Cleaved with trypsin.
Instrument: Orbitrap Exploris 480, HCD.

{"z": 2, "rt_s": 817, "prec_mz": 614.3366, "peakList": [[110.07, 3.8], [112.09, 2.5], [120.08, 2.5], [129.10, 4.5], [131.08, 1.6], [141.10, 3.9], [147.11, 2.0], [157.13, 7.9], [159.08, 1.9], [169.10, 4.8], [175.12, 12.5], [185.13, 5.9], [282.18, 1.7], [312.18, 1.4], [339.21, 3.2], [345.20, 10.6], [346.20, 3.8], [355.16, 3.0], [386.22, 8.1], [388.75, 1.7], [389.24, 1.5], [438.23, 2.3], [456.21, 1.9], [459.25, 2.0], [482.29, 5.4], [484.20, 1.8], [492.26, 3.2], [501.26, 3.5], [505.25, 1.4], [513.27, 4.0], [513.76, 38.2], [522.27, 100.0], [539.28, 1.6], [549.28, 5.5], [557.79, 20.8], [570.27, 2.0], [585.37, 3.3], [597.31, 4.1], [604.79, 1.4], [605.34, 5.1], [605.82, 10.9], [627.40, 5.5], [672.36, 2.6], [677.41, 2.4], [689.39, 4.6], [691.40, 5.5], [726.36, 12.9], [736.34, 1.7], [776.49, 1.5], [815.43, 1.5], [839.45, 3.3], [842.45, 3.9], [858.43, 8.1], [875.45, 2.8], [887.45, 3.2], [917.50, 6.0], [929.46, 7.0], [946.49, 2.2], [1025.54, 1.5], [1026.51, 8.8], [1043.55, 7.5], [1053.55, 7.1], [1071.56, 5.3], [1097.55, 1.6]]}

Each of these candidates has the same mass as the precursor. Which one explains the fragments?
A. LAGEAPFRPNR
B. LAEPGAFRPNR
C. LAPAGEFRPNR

C, i.e. LAPAGEFRPNR.

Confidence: almost certain, 99%
Interpreted peaks: 112.09 -> R-NH3 immonium, 120.08 -> F immonium, 141.10 -> int. AP-CO, 157.13 -> a2, 169.10 -> int. AP, 175.12 -> y1, 185.13 -> b2, 282.18 -> b3, 345.20 -> y5²⁺, 355.16 -> int. PAGE, 386.22 -> y3, 438.23 -> y7²⁺, 513.27 -> y9-H2O²⁺, 513.76 -> y9-NH3²⁺, 522.27 -> y9²⁺, 539.28 -> b6, 549.28 -> y10-NH3²⁺, 557.79 -> y10²⁺, 605.34 -> p-H2O²⁺, 605.82 -> p-NH3²⁺, 672.36 -> y5-NH3, 689.39 -> y5, 842.45 -> b8, 858.43 -> y7-NH3, 875.45 -> y7, 929.46 -> y8-NH3, 946.49 -> y8, 1026.51 -> y9-NH3, 1043.55 -> y9, 1053.55 -> b10, 1097.55 -> y10-NH3